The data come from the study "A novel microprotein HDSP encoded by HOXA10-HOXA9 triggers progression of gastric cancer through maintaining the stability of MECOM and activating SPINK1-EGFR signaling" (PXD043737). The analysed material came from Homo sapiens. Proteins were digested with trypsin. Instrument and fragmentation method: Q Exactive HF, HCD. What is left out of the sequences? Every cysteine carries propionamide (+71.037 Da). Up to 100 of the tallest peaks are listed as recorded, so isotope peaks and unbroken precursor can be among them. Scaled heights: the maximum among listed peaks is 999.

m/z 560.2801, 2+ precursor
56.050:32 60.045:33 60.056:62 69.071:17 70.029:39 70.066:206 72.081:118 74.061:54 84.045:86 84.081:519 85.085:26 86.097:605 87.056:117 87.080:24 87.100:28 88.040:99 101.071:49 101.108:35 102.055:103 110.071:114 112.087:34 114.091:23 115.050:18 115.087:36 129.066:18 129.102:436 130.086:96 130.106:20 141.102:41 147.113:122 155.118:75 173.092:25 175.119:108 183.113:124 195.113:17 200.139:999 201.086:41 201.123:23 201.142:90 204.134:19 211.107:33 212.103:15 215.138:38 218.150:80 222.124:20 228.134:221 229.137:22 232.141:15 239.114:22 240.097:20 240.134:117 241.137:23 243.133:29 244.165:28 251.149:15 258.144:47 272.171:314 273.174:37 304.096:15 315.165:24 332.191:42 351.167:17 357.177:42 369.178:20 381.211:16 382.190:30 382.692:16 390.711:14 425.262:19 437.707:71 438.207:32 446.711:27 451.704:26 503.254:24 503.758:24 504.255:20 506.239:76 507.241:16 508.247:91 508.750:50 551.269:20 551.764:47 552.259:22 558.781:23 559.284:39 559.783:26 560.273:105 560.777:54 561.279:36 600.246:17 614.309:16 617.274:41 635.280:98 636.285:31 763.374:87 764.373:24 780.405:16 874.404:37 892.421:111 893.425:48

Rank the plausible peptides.
NIEKECNAK - 0.99

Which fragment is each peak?
y1 at 147.113; y2 at 218.150; y3 at 332.191; y4 at 506.239; y5 at 635.280; y6 at 763.374; y6++ at 382.190; y7 at 892.421; y7++ at 446.711; y8++ at 503.254; b2 at 228.134; b3 at 357.177; b5 at 614.309; b7++ at 451.704; y1-H2O at 129.102; y1-NH3 at 130.086; y2-NH3 at 201.123; y3-NH3 at 315.165; y5-H2O at 617.274; y7-H2O at 874.404; y7-H2O++ at 437.707; b2-NH3 at 211.107; a1 at 87.056; a2 at 200.139; parent-H2O++ at 551.269; parent-NH3++ at 551.764; parent++ at 560.273; int(IE-CO) at 215.138; int(EK-H2O) at 240.134; int(IE) at 243.133; int(EK) at 258.144; int(EC) at 304.096; imm(E-H2O) at 84.045; imm(K-NH3) at 84.081; imm(L/I) at 86.097; imm(K) at 101.108; imm(E) at 102.055; imm(K-NH3) iso1 at 85.085; imm(L/I) iso1 at 87.100; y1-H2O iso1 at 130.106; a2 iso1 at 201.142; b2 iso1 at 229.137; int(EK-H2O) iso1 at 241.137; y6++ iso1 at 382.692; y7-H2O++ iso1 at 438.207; y8++ iso1 at 503.758; y8++ iso2 at 504.255; y4 iso1 at 507.241; parent++ iso1 at 560.777; parent++ iso2 at 561.279; y5 iso1 at 636.285; y6 iso1 at 764.373; y7 iso1 at 893.425